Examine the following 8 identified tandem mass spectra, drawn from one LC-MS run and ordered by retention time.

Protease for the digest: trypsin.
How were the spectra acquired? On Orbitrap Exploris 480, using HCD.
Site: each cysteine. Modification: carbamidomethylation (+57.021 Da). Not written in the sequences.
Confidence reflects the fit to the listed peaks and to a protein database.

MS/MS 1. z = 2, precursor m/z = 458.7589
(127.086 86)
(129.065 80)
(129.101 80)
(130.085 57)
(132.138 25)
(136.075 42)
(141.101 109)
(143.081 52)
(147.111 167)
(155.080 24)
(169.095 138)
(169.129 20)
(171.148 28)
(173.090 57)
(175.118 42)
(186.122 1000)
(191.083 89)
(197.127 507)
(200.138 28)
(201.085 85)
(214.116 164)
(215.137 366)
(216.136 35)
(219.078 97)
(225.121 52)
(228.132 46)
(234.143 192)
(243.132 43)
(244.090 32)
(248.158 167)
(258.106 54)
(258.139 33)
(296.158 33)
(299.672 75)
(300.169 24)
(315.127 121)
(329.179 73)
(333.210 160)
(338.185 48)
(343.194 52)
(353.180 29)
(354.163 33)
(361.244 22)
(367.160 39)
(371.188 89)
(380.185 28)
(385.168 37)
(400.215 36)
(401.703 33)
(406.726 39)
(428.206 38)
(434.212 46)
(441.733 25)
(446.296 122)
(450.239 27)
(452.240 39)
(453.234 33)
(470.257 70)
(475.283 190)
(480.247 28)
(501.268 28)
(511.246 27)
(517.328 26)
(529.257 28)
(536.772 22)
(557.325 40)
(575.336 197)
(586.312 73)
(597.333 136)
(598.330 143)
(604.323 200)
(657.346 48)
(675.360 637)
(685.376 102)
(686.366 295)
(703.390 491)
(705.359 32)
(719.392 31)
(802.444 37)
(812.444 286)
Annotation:
y1 +K	147.111
y2 +S	234.143
y3 +V	333.210
y4 +I	446.296
y5 +E	575.336
y6 +Q	703.390
b2 +NV	214.116
y1-H2O	129.101
y1-NH3	130.085
y2-H2O	216.136
y4-NH3++	215.137
y5-H2O	557.325
y6-H2O	685.376
y6-NH3	686.366
y6-H2O++	343.194
a2	186.122
prec-NH3++	450.239
internal VQ-CO	200.138
internal EI-H2O	225.121
internal VQ	228.132
internal EI	243.132
internal QE	258.106
internal QEI-H2O	353.180
internal QEI	371.188
internal VQEI	470.257
Proposed peptide: NVQEIVSK
Conf.: very strong, 99%

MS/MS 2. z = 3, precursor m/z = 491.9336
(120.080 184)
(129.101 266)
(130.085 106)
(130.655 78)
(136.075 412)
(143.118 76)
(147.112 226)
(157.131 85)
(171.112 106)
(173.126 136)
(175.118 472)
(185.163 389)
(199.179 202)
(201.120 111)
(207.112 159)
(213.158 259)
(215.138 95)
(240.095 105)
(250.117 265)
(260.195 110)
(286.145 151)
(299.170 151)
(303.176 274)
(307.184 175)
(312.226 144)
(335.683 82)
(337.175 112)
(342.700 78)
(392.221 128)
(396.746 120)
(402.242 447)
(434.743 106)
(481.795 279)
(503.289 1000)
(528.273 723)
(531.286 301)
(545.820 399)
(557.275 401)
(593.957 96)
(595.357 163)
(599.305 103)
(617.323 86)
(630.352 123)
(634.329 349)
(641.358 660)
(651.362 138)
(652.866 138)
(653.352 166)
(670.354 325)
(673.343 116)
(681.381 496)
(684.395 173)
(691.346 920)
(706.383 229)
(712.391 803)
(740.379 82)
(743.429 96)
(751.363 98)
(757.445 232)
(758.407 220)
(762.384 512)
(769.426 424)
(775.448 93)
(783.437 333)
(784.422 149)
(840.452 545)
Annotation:
y1 +R	175.118
y2 +Q	303.176
y3 +V	402.242
y4 +T	503.289
y5 +M	634.329
y6 +G	691.346
y7 +A	762.384
b4	528.273
b5 +I	641.358
b6 +A	712.391
b7 +A	783.437
b7++	392.221
b8 +G	840.452
y2-NH3	286.145
y6-H2O	673.343
y6-H2O++	337.175
a6	684.395
internal TV-CO	173.126
internal TV	201.120
Proposed peptide: IREEIAAGMTVQR
Conf.: very strong, 99%

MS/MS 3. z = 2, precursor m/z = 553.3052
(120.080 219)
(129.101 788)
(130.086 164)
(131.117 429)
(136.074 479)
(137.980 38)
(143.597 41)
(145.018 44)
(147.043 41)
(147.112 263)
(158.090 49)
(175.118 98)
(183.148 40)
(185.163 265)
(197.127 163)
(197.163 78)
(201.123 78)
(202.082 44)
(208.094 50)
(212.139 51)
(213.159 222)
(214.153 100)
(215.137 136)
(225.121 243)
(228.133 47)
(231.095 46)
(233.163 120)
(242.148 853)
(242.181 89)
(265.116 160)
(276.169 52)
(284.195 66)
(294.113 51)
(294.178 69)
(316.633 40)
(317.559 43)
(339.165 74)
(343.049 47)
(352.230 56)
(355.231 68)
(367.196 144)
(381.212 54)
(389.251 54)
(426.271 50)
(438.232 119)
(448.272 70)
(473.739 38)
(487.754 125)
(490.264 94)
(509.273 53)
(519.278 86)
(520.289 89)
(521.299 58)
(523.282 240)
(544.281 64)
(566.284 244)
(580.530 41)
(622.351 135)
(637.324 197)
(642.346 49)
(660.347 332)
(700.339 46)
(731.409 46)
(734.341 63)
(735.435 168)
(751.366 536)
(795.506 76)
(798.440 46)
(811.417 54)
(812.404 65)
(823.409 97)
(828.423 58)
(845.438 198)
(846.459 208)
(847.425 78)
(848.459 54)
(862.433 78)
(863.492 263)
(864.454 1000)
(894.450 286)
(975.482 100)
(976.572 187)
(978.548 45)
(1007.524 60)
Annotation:
y1 +K	147.112
y2 +F	294.178
y3 +S	381.212
y4 +G	438.232
y5 +A	509.273
y6 +G	566.284
y7 +A	637.324
y8 +N	751.366
y9 +I	864.454
b2 +LQ	242.148
b3 +I	355.231
y1-H2O	129.101
y1-NH3	130.086
y2-H2O	276.169
y8-NH3	734.341
y9-NH3	847.425
y10-NH3	975.482
y10-H2O++	487.754
b2-NH3	225.121
b5-NH3	523.282
a2	214.153
internal IN	228.133
imm. F	120.080
Proposed peptide: LQINAGAGSFK
Conf.: very strong, 99%
Looks chimeric with: KLQLVGVGYK, charge 2, m/z 552.84; its peaks: y3 367.196, y6 622.351, y7 735.435, b8 795.506, y8 863.492, y9 976.572

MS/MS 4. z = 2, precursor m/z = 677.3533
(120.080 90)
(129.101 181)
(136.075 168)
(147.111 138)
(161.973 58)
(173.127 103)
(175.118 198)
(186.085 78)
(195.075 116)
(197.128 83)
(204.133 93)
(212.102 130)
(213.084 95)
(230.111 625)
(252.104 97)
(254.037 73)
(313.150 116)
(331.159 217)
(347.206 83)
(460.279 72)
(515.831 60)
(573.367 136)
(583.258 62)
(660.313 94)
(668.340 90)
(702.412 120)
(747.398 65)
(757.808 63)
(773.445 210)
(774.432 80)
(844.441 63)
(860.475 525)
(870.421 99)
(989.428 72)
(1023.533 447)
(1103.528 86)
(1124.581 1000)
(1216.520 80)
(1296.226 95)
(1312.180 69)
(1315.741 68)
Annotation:
y1 +R	175.118
y3 +AT	347.206
y4 +L	460.279
y5 +L	573.367
y6 +E	702.412
y7 +A	773.445
y8 +S	860.475
y9 +Y	1023.533
y10 +T	1124.581
b2 +TQ	230.111
b3 +T	331.159
b2-H2O	212.102
b2-NH3	213.084
b3-H2O	313.150
prec-H2O++	668.340
imm. Y	136.075
Proposed peptide: TQTYSAELLATR
Conf.: very strong, 99%

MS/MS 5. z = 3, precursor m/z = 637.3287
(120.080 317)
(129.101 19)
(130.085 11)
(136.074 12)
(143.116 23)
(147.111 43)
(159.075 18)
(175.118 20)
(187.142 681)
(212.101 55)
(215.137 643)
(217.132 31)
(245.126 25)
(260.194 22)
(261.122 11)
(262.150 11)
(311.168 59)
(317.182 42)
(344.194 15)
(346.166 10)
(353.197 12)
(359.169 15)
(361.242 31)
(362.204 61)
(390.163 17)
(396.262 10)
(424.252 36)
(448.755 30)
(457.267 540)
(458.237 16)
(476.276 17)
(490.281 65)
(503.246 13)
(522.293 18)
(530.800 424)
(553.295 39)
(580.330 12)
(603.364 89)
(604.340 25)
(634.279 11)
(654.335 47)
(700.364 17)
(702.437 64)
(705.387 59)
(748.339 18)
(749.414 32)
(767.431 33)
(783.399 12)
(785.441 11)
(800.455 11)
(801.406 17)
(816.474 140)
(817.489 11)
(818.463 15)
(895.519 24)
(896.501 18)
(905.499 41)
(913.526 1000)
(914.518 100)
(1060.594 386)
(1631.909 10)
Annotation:
y1 +R	175.118
y2 +S	262.150
y4 +TL	476.276
y5 +Q	604.340
y6 +T	705.387
y6++	353.197
y7 +L	818.463
y8 +S	905.499
b2 +GT	159.075
y2-NH3	245.126
y6-H2O++	344.194
y7-H2O	800.455
imm. Y	136.074
Proposed peptide: GTPYEIMNVSLTQTLSR
Conf.: strong, 90%
Looks chimeric with: TLFPNVIETLK, charge 2, m/z 637.87; its peaks: y1 147.111, b2 215.137, y2 260.194, y3 361.242, b3 362.204, y4 490.281, y5 603.364, y6 702.437, y7 816.474, y8 913.526, y9 1060.594

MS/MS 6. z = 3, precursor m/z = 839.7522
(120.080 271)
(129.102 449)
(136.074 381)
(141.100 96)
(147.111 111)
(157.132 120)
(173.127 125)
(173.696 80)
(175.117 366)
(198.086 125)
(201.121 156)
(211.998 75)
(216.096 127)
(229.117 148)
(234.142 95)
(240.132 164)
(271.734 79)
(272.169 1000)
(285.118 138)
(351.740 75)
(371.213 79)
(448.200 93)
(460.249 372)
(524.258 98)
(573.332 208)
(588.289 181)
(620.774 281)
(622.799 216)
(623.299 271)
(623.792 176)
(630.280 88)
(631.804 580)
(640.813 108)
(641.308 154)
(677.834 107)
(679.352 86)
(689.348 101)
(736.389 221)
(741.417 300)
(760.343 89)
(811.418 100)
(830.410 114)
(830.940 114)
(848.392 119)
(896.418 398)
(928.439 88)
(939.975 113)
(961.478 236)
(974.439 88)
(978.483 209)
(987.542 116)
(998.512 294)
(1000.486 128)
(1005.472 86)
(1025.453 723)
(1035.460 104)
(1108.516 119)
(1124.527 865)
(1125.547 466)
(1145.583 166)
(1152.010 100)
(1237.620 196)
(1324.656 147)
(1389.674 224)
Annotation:
y1 +R	175.117
y4 +GLD	460.249
y5 +L	573.332
y6 +Y	736.389
y7 +C	896.418
y8 +E	1025.453
y9 +V	1124.527
y10 +I	1237.620
y11 +S	1324.656
b10	978.483
b13++ +SQS	640.813
b16++ +IVE	811.418
b7-H2O	689.348
b9-NH3	848.392
b10-NH3	961.478
b11-H2O++	524.258
b12-H2O++	588.289
b13-H2O++	631.804
internal LS-CO	173.127
internal SQ-H2O	198.086
internal LS	201.121
internal SQ	216.096
internal DL	229.117
imm. Y	136.074
Proposed peptide: QAADLHASALSQSIVECYLGLDR
Conf.: strong, 90%

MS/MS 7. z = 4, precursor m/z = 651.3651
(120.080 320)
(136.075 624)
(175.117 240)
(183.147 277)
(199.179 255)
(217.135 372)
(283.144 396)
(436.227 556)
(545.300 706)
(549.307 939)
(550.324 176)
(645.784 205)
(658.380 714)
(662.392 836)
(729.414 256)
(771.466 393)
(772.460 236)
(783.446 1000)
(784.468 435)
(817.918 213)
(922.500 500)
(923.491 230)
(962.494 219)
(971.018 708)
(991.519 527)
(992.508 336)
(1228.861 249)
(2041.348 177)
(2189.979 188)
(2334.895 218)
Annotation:
y1 +R	175.117
y4 +EQL	545.300
y5 +I	658.380
y6 +L	771.466
y13++	783.446
y16++ +PYD	971.018
b5	436.227
b6 +L	549.307
b7 +L	662.392
b9 +PY	922.500
y16-NH3++	962.494
imm. Y	136.075
Proposed peptide: GHAAVLLPYDPVRDEVVLIEQLR
Conf.: strong, 90%

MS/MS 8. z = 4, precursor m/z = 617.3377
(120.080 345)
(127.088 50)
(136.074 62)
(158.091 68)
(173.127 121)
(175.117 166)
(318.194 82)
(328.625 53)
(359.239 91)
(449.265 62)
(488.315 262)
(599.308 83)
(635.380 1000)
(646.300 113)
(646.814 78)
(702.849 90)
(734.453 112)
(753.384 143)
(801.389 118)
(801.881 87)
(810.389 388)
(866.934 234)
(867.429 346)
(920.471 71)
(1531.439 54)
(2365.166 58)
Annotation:
y1 +R	175.117
y4 +SIL	488.315
y5 +F	635.380
y5++	318.194
y6 +V	734.453
b11++	646.300
b12++ +I	702.849
b14++ +TN	810.389
b15++ +L	866.934
y1-NH3	158.091
b14-H2O++	801.389
b14-NH3++	801.881
imm. F	120.080
b15++ iso1	867.429
Proposed peptide: FQHLNLENSAHITNLVFSILR
Conf.: strong, 90%